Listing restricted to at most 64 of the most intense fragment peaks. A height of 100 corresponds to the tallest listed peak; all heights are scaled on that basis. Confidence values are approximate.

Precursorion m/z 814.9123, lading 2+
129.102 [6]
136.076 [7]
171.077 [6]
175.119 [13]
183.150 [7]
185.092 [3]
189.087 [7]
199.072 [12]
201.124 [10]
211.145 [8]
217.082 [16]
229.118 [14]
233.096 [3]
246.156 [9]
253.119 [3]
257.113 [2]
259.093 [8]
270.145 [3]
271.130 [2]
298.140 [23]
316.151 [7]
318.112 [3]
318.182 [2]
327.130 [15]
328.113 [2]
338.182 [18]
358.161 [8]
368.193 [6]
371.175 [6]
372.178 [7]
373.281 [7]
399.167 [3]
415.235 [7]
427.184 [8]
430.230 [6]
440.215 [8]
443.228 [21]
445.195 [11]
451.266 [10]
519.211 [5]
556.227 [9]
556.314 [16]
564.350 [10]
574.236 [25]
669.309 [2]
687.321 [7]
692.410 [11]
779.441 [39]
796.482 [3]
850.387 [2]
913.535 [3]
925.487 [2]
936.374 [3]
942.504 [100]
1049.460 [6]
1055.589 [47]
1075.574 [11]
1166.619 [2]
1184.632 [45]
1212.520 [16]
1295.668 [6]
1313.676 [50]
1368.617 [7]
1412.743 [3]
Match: N[Deamidated]TVEEIYSQLIYR (prob. 0.99)
Mods: deamidation on N1; Formula: C73H113N17O25; Precursor error: +0.4 ppm; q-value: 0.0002; Taxon: Synechocystis sp.; Observed mass: 1627.810 Da; Order not fixed by the main ion series: N1-T2
Identified fragments: 175.12 [y1] | 338.18 [y2] | 451.27 [y3] | 564.35 [y4] | 692.41 [y5] | 779.44 [y6] | 942.50 [y7] | 1055.59 [y8] | 1184.63 [y9] | 1313.68 [y10] | 1412.74 [y11] | 217.08 [b2] | 316.15 [b3] | 445.20 [b4] | 574.24 [b5] | 687.32 [b6] | 850.39 [b7] | 925.49 [y7-NH3] | 1166.62 [y9-H2O] | 1295.67 [y10-H2O] | 199.07 [b2-H2O] | 298.14 [b3-H2O] | 427.18 [b4-H2O] | 556.23 [b5-H2O] | 669.31 [b6-H2O] | 189.09 [a2] | 201.12 [int(TV)] | 229.12 [int(VE)] | 259.09 [int(EE)] | 358.16 [int(VEE)] | 372.18 [int(EEI)] | 136.08 [Y immonium]

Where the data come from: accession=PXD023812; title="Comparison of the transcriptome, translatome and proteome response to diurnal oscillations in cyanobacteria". Sample: Synechocystis sp. PCC 6803 substr. GT-I. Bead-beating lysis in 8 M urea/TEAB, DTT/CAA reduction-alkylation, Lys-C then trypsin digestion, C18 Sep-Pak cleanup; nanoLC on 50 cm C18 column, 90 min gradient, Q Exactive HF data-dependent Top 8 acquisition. Sample details: strain: PCC 6803 substrain GT-I; material: cells; medium: BG-11; setting: turbidostat photobioreactor, artificial day-night light regime, 7% CO2. Digestion of the proteins employed trypsin. Spectra were acquired by HCD fragmentation; the instrument was Q Exactive HF.